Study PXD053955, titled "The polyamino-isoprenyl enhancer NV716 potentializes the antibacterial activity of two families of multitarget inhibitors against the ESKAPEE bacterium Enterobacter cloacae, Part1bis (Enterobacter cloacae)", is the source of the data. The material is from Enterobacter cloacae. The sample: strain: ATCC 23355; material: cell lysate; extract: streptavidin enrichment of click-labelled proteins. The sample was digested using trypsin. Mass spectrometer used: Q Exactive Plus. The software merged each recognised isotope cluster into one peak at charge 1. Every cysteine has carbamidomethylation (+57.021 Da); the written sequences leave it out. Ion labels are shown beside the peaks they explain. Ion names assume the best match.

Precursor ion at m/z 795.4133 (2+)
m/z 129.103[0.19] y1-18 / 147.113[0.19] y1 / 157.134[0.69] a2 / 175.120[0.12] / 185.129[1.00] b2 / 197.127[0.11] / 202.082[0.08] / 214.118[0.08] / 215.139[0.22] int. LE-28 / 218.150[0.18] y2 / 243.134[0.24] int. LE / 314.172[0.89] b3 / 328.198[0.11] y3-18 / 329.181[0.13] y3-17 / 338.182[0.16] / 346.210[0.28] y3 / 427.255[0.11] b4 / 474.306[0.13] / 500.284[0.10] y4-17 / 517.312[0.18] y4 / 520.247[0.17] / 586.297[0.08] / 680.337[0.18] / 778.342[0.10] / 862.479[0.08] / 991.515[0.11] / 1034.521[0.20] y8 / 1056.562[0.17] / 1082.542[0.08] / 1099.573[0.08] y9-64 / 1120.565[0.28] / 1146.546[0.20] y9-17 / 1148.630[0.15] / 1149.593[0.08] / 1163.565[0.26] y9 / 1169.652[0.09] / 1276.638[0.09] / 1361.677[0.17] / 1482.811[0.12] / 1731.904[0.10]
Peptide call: ALEIEEM[Oxidation]QLK[Carbamyl]QAK
ID confidence: 0.85
Calculated mass: 1588.8131 Da
Matched intensity: 66%
Order taken from the database: A1-L2, E6-L9